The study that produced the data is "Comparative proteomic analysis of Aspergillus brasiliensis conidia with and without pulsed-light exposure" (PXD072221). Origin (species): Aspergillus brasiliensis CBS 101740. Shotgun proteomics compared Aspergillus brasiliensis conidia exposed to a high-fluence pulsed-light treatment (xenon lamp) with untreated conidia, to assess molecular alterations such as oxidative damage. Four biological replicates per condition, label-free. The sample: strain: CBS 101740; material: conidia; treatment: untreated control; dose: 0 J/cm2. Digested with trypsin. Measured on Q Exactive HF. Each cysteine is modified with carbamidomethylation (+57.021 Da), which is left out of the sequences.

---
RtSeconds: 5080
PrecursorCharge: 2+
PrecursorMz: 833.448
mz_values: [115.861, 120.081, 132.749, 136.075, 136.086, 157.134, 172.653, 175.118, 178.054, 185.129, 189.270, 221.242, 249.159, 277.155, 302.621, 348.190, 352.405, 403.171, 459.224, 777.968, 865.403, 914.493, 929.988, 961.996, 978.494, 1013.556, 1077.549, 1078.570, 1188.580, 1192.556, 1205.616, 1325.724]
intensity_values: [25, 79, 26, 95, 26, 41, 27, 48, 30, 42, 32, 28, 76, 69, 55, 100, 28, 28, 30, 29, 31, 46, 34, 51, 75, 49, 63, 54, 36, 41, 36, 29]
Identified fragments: y1 = 175.118; y7 = 865.403; y8 = 978.494; y9 = 1077.549; y10 = 1205.616; b2 = 277.155; b3 = 348.190; y8-CH4SO = 914.493; y9-CH4SO = 1013.556; y10-NH3 = 1188.580; a2 = 249.159; int(LA-CO) = 157.134; int(LA) = 185.129; imm. Y = 136.075
Match: YLALQVLDDVIM[Oxidation]TR
Confidence in the match: 0.99
Mods: oxidation on M12 | Elemental formula: C74H124N18O23S | Calculated mass: 1664.8807 Da | Intensity explained: 55% | Bond coverage: 7 of 13 | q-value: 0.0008 | From protein: Importin N-terminal domain-containing protein (ASPBRDRAFT_41931, A0A1L9URC9) | Observed mass: 1664.881 Da | Residues the ladder does not order: Y1-L2, D8-T13